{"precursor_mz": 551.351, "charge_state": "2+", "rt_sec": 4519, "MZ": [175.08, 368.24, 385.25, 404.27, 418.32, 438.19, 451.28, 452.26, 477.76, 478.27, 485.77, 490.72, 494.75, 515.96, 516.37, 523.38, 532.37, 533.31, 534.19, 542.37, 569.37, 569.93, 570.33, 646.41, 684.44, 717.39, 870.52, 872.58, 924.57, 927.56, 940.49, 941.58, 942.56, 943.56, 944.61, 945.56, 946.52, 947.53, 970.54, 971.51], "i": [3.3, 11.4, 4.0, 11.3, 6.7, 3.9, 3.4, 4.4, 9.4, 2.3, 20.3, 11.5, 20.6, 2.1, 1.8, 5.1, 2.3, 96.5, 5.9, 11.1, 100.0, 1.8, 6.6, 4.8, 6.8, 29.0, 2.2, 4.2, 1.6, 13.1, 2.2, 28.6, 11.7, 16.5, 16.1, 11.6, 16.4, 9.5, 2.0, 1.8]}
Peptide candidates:
1) (tmtpro)-LDLAPLR, 98%
Modified residues: a TMTpro tag on the N-terminus
Molecular formula: C44[13C]7H89N11[15N]2O13
Explained intensity: 57%
Cleavages seen: 5 of 6
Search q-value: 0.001
Interpreted peaks:
- y1, 175.08
- y3-NH3, 368.24
- y3, 385.25
- b1, 418.32
- y4-H2O, 438.19
- b2, 533.31
- b2 M+1, 534.19
- prec-H2O(2+), 542.37
- y5, 569.37
- b3, 646.41
- y6, 684.44
- b4, 717.39
- b6, 927.56

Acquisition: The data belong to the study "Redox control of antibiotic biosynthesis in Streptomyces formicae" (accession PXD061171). The analysed material came from Streptomyces formicae. Experimental condition: material: whole-cell biomass; medium: SFM agar; time: 5 days growth. The digestion used trypsin. Mass spectrometer: Orbitrap Eclipse. Fragmentation method: CID. Low-resolution MS/MS; allow 0.5 m/z on fragment masses.